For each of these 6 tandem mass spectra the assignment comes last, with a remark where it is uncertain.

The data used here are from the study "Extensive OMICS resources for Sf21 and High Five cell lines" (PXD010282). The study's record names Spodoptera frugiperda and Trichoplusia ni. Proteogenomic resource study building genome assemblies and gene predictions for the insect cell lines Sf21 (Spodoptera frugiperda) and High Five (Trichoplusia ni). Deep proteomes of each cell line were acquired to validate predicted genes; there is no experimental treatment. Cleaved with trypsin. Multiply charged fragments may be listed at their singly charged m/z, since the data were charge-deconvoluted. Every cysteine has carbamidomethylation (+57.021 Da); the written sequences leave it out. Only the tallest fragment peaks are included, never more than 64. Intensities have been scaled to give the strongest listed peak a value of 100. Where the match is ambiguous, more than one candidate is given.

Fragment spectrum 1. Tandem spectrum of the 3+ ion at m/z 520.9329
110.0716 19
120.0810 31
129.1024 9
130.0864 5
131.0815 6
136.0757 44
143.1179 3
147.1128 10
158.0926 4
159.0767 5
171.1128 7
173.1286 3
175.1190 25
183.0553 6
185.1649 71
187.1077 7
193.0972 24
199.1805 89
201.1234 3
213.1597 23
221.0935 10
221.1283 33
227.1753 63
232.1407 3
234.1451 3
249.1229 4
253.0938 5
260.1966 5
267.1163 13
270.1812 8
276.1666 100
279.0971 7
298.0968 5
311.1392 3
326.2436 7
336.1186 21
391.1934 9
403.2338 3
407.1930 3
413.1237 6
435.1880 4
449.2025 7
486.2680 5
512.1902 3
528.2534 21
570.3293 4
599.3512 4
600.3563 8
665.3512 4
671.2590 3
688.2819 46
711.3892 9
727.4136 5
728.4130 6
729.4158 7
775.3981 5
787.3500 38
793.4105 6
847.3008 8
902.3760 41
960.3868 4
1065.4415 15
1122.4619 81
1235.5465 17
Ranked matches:
- ILVIGYDVCHDTR [0.95]
Formula: C68H109N19O21S | Matched intensity: 78% | Bond coverage: 11 of 12 | Residues whose order the peaks leave open: none
Marked peaks: 175.1190 = y1 +R, 276.1666 = y2 +T, 391.1934 = y3 +D, 528.2534 = y4 +H, 688.2819 = y5 +C, 787.3500 = y6 +V, 902.3760 = y7 +D, 1065.4415 = y8 +Y, 1122.4619 = y9 +G, 1235.5465 = y10 +I, 227.1753 = b2 +IL, 326.2436 = b3 +V, 158.0926 = y1-NH3, 671.2590 = y5-NH3, 199.1805 = a2, 143.1179 = internal IG-CO, 171.1128 = internal IG, 185.1649 = internal LV-CO, 193.0972 = internal GY-CO, 213.1597 = internal LV, 221.0935 = internal GY, 253.0938 = internal HD, 270.1812 = internal VIG, 279.0971 = internal YD, 298.0968 = internal CH, 336.1186 = internal GYD, 413.1237 = internal CHD, 435.1880 = internal GYDV, 449.2025 = internal IGYD, 512.1902 = internal DVCH, 110.0716 = immonium H, 136.0757 = immonium Y

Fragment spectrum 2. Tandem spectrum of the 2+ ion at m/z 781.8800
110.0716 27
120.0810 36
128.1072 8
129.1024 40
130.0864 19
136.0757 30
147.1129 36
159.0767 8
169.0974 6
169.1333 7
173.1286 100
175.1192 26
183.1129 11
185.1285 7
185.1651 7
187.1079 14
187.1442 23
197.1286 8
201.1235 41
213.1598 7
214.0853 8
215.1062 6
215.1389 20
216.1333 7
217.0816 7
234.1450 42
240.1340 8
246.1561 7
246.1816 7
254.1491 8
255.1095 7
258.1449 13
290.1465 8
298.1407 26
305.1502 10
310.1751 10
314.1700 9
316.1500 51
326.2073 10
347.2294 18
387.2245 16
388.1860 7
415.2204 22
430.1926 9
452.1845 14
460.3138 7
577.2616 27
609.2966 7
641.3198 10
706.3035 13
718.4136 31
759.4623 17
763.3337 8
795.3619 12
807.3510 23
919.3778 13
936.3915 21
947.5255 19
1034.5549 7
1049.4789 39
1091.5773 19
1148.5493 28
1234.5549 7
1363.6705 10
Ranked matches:
- VTDVVLETEFDGE[Dehydrated]K [0.55]
- VTDVVLETEFD[Dehydrated]GEK [0.30]
Too few site-determining ions to place the modification firmly.
Marked peaks, taking the likeliest candidate: 147.1129 = y1 +K, 258.1449 = y2 +E[Dehydrated], 430.1926 = y4 +DG, 577.2616 = y5 +F, 706.3035 = y6 +E, 807.3510 = y7 +T, 936.3915 = y8 +E, 1049.4789 = y9 +L, 1148.5493 = y10 +V, 201.1235 = b2 +VT, 316.1500 = b3 +D, 415.2204 = b4 +V, 129.1024 = y1-H2O, 130.0864 = y1-NH3, 240.1340 = y2-H2O, 183.1129 = b2-H2O, 298.1407 = b3-H2O, 173.1286 = a2, 387.2245 = a4, 185.1651 = internal VL-CO, 213.1598 = internal VL, 217.0816 = internal TD, 314.1700 = internal DVV, 120.0810 = immonium F

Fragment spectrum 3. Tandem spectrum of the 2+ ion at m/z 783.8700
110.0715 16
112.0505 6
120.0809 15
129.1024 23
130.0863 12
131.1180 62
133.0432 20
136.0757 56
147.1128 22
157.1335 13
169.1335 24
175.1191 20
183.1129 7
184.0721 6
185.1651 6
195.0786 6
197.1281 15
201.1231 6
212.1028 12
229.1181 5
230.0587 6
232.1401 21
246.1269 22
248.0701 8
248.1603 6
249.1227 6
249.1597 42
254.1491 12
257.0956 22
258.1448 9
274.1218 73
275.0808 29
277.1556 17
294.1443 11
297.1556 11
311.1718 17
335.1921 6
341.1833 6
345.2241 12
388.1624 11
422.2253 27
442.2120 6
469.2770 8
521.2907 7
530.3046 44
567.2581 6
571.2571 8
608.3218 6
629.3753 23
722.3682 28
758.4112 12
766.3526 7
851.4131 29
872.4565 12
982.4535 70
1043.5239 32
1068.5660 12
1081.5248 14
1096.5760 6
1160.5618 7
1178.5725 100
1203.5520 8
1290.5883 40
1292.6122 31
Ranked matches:
- LCNPVMENSVSSTK as its M+1 isotope [0.99]
Formula: C63H108N18O24S2 | Matched intensity: 44% | Bond coverage: 12 of 13 | Residues whose order the peaks leave open: L1-C2
Marked peaks: 147.1128 = y1 +K, 248.1603 = y2 +T, 335.1921 = y3 +S, 422.2253 = y4 +S, 521.2907 = y5 +V, 608.3218 = y6 +S, 722.3682 = y7 +N, 851.4131 = y8 +E, 982.4535 = y9 +M, 1081.5248 = y10 +V, 1178.5725 = y11 +P, 1292.6122 = y12 +N, 274.1218 = b2 +LC, 388.1624 = b3 +N, 129.1024 = y1-H2O, 130.0863 = y1-NH3, 1160.5618 = y11-H2O, 567.2581 = b5-NH3, 246.1269 = a2, 311.1718 = internal NPV, 442.2120 = internal NPVM, 571.2571 = internal PVMEN, 133.0432 = immonium C(cam)

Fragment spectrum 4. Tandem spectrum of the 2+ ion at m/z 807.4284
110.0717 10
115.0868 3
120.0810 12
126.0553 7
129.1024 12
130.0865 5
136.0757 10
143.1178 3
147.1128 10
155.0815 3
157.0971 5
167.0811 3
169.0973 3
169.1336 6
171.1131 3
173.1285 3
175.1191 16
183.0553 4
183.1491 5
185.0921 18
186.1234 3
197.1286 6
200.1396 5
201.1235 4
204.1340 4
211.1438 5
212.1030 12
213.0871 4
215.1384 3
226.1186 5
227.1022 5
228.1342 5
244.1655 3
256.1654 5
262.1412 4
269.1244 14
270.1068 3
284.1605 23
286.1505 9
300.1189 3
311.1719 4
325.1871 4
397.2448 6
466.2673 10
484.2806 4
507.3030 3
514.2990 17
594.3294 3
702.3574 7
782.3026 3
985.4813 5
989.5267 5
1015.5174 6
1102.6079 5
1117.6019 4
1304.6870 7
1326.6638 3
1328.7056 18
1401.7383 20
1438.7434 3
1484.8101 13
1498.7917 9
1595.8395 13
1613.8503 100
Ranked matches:
- ERPELSAAMPLMLR [0.99]
Formula: C69H120N20O20S2 | Matched intensity: 35% | Bond coverage: 7 of 13 | Residues whose order the peaks leave open: P3-E4, S6-M9, P10-M12
Marked peaks: 175.1191 = y1 +R, 989.5267 = y9, 1102.6079 = y10 +L, 1328.7056 = y12 +PE, 1484.8101 = y13 +R, 286.1505 = b2 +ER, 985.4813 = b9, 1326.6638 = b12 +PLM, 269.1244 = b2-NH3, 1613.8503 = precursor

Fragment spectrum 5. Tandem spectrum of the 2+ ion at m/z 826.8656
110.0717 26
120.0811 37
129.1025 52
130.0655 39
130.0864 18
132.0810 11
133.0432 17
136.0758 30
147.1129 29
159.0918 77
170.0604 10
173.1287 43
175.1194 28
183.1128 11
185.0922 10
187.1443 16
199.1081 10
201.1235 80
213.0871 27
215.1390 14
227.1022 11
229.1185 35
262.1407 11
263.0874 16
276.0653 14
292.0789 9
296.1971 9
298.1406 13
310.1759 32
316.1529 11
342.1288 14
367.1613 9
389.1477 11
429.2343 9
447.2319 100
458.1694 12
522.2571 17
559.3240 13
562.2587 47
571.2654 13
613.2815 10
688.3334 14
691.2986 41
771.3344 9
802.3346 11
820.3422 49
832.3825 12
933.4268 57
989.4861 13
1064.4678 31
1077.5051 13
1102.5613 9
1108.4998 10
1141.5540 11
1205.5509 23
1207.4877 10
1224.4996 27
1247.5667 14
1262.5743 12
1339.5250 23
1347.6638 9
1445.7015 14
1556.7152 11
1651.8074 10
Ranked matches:
- LSLDCMLEEN[Deamidated]GQSR [0.99]
Formula: C65H109N19O27S2 | Matched intensity: 47% | Bond coverage: 10 of 13 | Residues whose order the peaks leave open: L1-S2, G11-S13
Marked peaks: 175.1194 = y1 +R, 447.2319 = y4 +GQS, 562.2587 = y5 +N[Deamidated], 691.2986 = y6 +E, 820.3422 = y7 +E, 933.4268 = y8 +L, 1064.4678 = y9 +M, 1224.4996 = y10 +C, 1339.5250 = y11 +D, 201.1235 = b2 +LS, 429.2343 = b4 +LD, 802.3346 = y7-H2O, 183.1128 = b2-H2O, 296.1971 = b3-H2O, 173.1287 = a2, 229.1185 = internal LD, 276.0653 = internal DC, 292.0789 = internal CM, 298.1406 = internal SLD-H2O, 316.1529 = internal SLD, 389.1477 = internal LDC, 133.0432 = immonium C(cam)

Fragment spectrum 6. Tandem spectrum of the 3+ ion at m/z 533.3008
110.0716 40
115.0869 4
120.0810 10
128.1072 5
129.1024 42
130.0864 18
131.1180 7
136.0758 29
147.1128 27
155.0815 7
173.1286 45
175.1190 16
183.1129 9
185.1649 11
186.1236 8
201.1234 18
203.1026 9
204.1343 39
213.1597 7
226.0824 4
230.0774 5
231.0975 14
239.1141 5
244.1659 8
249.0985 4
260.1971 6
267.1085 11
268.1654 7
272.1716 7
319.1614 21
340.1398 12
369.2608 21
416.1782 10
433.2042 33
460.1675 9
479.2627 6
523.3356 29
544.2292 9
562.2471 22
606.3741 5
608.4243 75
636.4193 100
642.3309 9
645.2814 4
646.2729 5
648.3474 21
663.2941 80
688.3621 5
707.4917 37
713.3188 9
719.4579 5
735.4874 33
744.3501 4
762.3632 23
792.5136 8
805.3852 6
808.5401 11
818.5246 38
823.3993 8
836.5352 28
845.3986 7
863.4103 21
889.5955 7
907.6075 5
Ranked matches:
- VLRPGIVTVTENDGK [0.99]
Formula: C69H120N20O23 | Matched intensity: 76% | Bond coverage: 12 of 14 | Residues whose order the peaks leave open: V1-L2, P4-G5
Marked peaks: 147.1128 = y1 +K, 204.1343 = y2 +G, 319.1614 = y3 +D, 433.2042 = y4 +N, 562.2471 = y5 +E, 663.2941 = y6 +T, 762.3632 = y7 +V, 863.4103 = y8 +T, 213.1597 = b2 +VL, 369.2608 = b3 +R, 523.3356 = b5 +PG, 636.4193 = b6 +I, 735.4874 = b7 +V, 836.5352 = b8 +T, 129.1024 = y1-H2O, 130.0864 = y1-NH3, 186.1236 = y2-H2O, 416.1782 = y4-NH3, 645.2814 = y6-H2O, 646.2729 = y6-NH3, 744.3501 = y7-H2O, 845.3986 = y8-H2O, 818.5246 = b8-H2O, 185.1649 = a2, 608.4243 = a6, 707.4917 = a7, 808.5401 = a8, 155.0815 = internal PG, 173.1286 = internal VT-CO, 183.1129 = internal VT-H2O, 201.1234 = internal VT, 203.1026 = internal TE-CO, 230.0774 = internal ND, 231.0975 = internal TE, 268.1654 = internal PGI, 460.1675 = internal TEND